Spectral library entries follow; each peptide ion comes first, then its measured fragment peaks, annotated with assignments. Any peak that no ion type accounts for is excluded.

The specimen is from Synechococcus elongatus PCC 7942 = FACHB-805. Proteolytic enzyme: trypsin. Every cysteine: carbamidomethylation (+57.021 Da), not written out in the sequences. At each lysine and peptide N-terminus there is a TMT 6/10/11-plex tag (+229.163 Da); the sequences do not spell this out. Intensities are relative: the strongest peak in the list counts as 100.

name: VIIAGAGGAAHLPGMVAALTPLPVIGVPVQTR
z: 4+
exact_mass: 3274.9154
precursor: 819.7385
productMz: [110.072,155.082,169.134,171.113,175.119,183.150,197.129,199.108,211.144,215.140,230.171,268.166,286.122,301.244,310.213,325.187,329.239,367.234,385.191,442.323,456.228,466.303,527.266,533.326,555.407,574.343,583.321,600.347,626.444,630.886,683.466,699.416,707.923,754.503,756.436,773.443,822.978,858.496,868.546,869.520,894.015,939.583,968.590,992.074,992.576,1010.621,1065.643,1147.680,1260.765,1275.780]
rel_int: [61,8,63,8,26,29,58,7,18,9,41,10,11,8,12,9,17,17,13,15,11,9,13,6,15,68,15,64,10,65,10,11,41,9,57,61,34,32,8,50,30,18,13,8,12,51,100,27,21,55]
annotation: ["imm(H)","int PG","int PV-CO","int VA","y1","int LP-CO","int PV","int TP","int LP","int LT","intact tag","int LPG","int PGM","a1","int LPV","int PVQ","b1","int PVIG","int PGMV","b2","int PGMVA","int PVIGV","int PGMVAA","y10(2+)","b3","b11(2+)","y5-NH3","y5","b4","b12(2+)","b5","y6","b14(2+)","b6","y7","b15(2+)","b16(2+)","b17(2+)","b8","y8","b18(2+)","b9","y9","b20-H2O(2+)","b20-H2O(2+)+i","b10","y10","b11","b12","y12"]
Assignment confidence: 0.99

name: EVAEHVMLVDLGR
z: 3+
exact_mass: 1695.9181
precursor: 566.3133
productMz: [110.072,112.087,158.092,175.119,201.123,203.121,209.140,215.114,217.137,229.118,230.170,231.116,232.141,237.135,245.132,249.098,267.109,328.185,331.217,344.200,345.224,359.212,389.208,398.214,430.287,443.225,447.748,458.281,459.227,460.251,501.323,513.268,529.319,559.320,630.366,658.361,672.404,767.423,795.419,803.444,902.514]
rel_int: [100,4,7,21,2,3,3,5,5,2,17,3,4,2,5,2,2,3,2,2,32,8,2,49,2,2,7,10,4,5,2,3,21,8,11,73,14,2,7,30,10]
annotation: ["imm(H)","imm(R-NH3)","y1-NH3","y1","int DL-CO","int VM-CO","int HV-CO","y2-NH3","int ML-CO","int DL","intact tag","int VM","y2","int HV","int ML","int EH-H2O","int EH","int LVD","a1","int VML","y3","b1","b5-H2O(2+)","b5(2+)","a2","y4-NH3","b6(2+)","b2","int MLVD","y4","a3","b7(2+)","b3","y5","a4","b4","y6","a5","b5","y7","y8"]
Assignment confidence: 0.99

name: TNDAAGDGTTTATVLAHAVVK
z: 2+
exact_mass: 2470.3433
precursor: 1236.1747
productMz: [110.072,230.170,308.172,331.218,376.276,445.261,475.344,560.288,574.413,631.326,645.450,702.362,759.383,782.508,853.546,874.410,913.958,949.477,966.629,999.011,1032.482,1048.543,1065.698,1227.183,1234.573,1388.643,1406.657,1487.728,1505.726,1597.942,1618.812,1689.850,1826.908,1841.029,1912.074,1997.009,2096.073]
rel_int: [32,61,8,21,56,10,54,100,40,24,56,35,11,60,30,76,18,22,30,15,17,17,10,16,14,17,12,11,15,34,26,29,14,13,14,11,10]
annotation: ["imm(H)","intact tag","int HAV","b1","y1","b2","y2","b3","y3","b4","y4","b5","b6","y5","y6","b7","b17(2+)","b18(2+)","y7","b19(2+)","b9","b20(2+)","y8","prec-H2O(2+)","b11","b13-H2O","b13","b14-H2O","b14","y14","b15","b16","b17","y17","y18","b19","b20"]
Assignment confidence: 0.99